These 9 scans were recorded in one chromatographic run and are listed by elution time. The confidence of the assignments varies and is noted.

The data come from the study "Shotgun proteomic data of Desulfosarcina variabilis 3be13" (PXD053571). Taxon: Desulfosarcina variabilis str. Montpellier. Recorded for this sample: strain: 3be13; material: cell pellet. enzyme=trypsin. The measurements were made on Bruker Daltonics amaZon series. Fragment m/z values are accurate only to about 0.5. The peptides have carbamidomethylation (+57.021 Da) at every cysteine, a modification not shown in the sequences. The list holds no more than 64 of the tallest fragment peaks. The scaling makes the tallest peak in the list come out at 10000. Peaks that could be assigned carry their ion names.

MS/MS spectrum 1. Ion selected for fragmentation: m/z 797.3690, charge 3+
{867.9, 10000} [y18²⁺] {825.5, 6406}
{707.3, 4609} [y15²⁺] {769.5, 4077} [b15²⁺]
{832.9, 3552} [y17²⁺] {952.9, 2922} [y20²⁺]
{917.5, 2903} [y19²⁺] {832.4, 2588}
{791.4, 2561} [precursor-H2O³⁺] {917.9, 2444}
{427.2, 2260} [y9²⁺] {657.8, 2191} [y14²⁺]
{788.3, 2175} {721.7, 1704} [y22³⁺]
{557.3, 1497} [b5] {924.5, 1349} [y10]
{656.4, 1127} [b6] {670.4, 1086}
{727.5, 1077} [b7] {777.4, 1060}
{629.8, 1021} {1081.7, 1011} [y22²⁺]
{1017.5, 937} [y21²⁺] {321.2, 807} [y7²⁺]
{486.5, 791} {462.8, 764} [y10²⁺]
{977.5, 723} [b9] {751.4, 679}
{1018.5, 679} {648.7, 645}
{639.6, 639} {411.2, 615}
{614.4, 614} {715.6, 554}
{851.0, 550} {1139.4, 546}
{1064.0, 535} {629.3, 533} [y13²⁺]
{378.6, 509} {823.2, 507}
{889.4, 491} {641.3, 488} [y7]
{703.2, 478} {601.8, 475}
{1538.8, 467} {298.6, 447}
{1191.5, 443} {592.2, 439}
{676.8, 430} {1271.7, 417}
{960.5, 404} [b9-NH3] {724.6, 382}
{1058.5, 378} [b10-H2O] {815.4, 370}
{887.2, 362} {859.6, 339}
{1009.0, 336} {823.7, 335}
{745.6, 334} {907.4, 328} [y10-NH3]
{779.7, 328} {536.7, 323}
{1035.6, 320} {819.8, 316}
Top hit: IDQEAVASYVGGEFAPN(deam)GGAHSGR
Estimated confidence: confident
Other possibilities: none close

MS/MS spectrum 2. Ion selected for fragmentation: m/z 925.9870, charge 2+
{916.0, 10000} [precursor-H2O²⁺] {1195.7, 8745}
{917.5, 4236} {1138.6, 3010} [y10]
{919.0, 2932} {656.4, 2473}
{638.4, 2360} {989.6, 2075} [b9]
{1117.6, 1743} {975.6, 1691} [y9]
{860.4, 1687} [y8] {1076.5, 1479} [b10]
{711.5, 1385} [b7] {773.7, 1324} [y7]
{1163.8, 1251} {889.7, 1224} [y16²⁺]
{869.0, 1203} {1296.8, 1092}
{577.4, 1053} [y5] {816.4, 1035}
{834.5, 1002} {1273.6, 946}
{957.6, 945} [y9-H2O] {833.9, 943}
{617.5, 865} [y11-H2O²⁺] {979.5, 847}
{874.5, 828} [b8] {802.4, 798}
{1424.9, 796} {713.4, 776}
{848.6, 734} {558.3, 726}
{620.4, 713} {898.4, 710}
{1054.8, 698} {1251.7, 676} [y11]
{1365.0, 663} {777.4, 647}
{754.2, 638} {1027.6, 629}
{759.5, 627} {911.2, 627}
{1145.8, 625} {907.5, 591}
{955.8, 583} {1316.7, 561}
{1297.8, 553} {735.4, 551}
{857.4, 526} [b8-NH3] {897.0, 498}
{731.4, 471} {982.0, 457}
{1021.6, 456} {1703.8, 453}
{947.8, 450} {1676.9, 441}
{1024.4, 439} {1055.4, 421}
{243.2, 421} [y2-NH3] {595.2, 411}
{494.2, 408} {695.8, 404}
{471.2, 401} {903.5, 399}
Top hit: ADQVALIYDSPVTDTIK isolated at M+2
Estimated confidence: tentative
Other possibilities: GDQLALIYDSPVTDTIK isolated at M+2 (doubtful)
Another sequence also explains some of the peaks.

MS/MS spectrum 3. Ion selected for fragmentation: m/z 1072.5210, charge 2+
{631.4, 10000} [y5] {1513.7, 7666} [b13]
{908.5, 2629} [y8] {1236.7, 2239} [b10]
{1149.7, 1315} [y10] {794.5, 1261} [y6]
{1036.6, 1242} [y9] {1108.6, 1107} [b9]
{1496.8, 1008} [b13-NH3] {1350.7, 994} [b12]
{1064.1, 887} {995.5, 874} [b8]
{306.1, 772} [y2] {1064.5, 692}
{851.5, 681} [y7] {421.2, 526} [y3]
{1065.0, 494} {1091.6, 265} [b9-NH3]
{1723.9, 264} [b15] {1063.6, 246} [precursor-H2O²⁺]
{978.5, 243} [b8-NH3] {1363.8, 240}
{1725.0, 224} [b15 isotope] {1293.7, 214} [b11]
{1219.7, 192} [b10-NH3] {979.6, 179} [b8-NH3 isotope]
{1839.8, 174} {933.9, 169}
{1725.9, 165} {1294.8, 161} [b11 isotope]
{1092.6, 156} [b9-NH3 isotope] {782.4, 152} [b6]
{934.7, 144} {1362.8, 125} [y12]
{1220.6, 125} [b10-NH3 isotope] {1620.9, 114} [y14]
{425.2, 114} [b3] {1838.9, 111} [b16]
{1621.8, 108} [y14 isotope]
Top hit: NYFVEQ(deam)NVIQGGYPLDMR
Estimated confidence: leaning
Other possibilities: NYFVEQN(deam)VIQGGYPLDMR (doubtful)
Same sequence; the site is what is uncertain.

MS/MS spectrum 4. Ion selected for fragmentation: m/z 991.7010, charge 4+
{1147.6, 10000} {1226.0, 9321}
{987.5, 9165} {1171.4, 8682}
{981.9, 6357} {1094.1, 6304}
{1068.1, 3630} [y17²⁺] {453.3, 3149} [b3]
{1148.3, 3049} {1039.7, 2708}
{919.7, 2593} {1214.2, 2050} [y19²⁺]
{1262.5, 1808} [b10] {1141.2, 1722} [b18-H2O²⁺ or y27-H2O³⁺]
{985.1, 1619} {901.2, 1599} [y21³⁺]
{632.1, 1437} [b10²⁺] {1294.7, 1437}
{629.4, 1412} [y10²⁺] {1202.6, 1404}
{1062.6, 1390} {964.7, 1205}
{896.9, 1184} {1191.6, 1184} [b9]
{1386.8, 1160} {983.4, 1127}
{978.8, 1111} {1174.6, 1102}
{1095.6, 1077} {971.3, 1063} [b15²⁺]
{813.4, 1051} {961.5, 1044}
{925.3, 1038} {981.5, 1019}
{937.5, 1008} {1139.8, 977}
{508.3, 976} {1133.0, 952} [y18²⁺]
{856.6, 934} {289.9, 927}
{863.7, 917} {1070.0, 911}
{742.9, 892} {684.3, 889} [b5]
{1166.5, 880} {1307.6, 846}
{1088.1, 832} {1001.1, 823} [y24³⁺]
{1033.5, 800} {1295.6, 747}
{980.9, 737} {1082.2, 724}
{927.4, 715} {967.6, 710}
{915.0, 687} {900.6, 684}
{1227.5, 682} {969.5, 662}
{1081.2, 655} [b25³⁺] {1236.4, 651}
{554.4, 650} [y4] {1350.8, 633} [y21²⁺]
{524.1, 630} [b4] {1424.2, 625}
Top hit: CEYACYDTQAICYELTQEYQDELHRPAFPYK isolated at M+2
Estimated confidence: tentative
Other possibilities: CEYACYDTQAICYELTQ(deam)EYQDELHRPAFPYK isolated at M+1 (doubtful); CEYACYDTQAICYELTQEYQ(deam)DELHRPAFPYK isolated at M+1 (doubtful)
A deamidated peptide is hard to tell from a heavier isotope of the unmodified one.

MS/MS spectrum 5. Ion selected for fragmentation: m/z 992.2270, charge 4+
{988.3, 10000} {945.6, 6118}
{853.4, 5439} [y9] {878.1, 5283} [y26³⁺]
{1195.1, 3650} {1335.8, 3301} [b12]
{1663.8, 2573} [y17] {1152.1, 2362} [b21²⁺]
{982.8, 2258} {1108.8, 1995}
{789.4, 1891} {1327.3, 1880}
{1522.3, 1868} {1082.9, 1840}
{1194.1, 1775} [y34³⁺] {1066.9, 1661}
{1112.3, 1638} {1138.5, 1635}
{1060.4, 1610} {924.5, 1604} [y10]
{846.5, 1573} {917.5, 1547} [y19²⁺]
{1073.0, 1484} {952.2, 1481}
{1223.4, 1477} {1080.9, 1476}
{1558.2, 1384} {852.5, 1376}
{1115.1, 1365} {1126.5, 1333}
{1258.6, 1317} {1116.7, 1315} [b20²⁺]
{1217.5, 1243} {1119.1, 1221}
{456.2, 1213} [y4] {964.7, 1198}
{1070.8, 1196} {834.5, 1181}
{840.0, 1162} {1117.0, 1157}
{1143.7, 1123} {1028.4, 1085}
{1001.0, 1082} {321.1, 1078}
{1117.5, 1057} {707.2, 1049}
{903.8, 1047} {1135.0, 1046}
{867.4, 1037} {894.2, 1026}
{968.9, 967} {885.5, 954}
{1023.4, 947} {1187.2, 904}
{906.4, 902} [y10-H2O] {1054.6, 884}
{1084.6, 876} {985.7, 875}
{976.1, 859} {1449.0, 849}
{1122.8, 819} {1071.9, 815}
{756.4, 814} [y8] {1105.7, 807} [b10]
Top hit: ADISFVGTWKDDIKIDQEAVASYVGGEFAPN(deam)GGAHSGR
Estimated confidence: leaning
Other possibilities: ADISFVGTWKDDIKIDQEAVASYVGGEFAPNGGAHSGR isolated at M+1 (doubtful)

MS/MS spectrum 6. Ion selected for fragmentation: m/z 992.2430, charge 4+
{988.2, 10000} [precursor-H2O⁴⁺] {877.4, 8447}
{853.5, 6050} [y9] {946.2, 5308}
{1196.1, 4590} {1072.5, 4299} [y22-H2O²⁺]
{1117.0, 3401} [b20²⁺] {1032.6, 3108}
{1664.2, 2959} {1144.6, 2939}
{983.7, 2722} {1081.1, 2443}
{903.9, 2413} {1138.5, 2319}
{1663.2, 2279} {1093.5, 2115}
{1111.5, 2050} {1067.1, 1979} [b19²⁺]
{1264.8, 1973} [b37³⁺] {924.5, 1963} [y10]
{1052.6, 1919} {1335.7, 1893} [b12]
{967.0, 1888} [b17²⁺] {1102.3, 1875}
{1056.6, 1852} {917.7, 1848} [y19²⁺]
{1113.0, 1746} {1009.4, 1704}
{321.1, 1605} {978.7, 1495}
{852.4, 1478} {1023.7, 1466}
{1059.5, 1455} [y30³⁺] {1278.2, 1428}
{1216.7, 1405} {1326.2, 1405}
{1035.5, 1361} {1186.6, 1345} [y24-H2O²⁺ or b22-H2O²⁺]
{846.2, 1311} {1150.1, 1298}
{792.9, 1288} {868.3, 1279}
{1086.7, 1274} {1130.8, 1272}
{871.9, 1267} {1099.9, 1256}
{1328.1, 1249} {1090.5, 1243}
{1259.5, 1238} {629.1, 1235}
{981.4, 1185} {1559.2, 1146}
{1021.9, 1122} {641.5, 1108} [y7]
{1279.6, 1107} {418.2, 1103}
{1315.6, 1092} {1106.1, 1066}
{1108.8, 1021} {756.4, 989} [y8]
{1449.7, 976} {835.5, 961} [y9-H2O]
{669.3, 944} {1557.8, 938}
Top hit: ADISFVGTWKDDIKIDQEAVASYVGGEFAPN(deam)GGAHSGR
Estimated confidence: leaning
Other possibilities: none close

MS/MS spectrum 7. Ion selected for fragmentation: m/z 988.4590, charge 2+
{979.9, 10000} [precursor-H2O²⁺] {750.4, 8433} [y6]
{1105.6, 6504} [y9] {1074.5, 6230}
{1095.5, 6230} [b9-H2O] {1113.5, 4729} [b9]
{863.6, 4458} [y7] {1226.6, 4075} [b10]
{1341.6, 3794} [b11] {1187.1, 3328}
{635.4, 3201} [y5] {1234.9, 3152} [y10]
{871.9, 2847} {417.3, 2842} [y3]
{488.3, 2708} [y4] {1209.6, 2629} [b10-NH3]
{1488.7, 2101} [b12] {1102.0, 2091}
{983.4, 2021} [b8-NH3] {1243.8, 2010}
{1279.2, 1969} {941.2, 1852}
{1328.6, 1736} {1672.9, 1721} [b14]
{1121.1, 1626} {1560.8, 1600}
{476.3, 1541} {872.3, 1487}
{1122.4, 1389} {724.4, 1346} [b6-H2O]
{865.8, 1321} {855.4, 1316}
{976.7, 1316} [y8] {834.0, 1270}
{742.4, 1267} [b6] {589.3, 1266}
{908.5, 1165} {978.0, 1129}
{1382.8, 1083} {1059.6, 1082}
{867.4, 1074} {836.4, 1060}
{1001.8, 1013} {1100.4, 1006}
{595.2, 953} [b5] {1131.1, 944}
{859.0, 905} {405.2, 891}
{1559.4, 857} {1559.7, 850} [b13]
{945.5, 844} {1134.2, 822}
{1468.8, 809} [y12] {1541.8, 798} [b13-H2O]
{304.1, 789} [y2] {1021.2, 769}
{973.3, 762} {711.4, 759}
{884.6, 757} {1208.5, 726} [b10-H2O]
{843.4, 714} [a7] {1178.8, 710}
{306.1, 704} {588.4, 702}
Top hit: MNFN(deam)SFEEILDFAIER
Estimated confidence: leaning
Other possibilities: MN(deam)FNSFEEILDFAIER (doubtful)
Same sequence; the site is what is uncertain.

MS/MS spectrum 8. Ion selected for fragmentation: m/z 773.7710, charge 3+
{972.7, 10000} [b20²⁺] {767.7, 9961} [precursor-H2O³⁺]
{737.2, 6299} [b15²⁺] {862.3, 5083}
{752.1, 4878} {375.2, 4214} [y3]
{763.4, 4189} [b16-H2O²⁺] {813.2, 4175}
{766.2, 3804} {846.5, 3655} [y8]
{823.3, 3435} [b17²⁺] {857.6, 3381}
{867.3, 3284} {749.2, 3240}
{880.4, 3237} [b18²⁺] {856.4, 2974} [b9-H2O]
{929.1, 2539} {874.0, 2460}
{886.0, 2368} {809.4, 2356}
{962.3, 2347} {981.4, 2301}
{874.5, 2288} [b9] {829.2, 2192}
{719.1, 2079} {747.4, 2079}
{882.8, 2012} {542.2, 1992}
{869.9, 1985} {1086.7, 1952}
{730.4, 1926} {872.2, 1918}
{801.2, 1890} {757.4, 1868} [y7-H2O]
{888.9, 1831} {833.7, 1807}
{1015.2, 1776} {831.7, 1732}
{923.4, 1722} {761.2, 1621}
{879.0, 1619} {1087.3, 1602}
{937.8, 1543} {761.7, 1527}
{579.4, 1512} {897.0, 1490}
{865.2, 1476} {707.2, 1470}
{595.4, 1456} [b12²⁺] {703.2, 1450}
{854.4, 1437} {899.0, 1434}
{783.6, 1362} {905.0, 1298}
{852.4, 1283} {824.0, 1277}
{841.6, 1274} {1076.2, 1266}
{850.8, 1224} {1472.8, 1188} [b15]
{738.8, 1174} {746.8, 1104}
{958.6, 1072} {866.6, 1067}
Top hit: FGIAVGSELMAILAVATDLADLK isolated at M+1
Estimated confidence: tentative
Other possibilities: none close

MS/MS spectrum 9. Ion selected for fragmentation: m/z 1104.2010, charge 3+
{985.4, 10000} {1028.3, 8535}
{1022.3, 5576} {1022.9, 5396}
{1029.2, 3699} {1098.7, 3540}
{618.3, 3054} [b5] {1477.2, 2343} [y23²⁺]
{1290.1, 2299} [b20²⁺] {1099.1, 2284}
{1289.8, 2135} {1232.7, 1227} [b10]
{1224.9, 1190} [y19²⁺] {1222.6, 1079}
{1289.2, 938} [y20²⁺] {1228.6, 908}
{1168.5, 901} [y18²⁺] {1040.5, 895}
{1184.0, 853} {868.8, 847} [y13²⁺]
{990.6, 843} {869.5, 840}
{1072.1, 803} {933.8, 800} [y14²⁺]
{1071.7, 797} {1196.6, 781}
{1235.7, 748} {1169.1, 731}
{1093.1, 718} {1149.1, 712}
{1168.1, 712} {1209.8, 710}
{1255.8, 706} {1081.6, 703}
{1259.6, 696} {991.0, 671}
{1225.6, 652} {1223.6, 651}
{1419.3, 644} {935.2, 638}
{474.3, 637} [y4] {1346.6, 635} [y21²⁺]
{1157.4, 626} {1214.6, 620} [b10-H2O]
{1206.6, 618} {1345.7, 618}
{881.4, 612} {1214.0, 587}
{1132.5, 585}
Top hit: VEEPYDEIKEVIEAIWDWWM(ox)EEGKNR isolated at M+1
Estimated confidence: tentative
Other possibilities: VEEPYDEIKEVIEAIWDWWM(ox)EEGKN(deam)R (doubtful); VEEPYDEIKEVIEAIW(ox)DWWMEEGKNR isolated at M+1 (doubtful)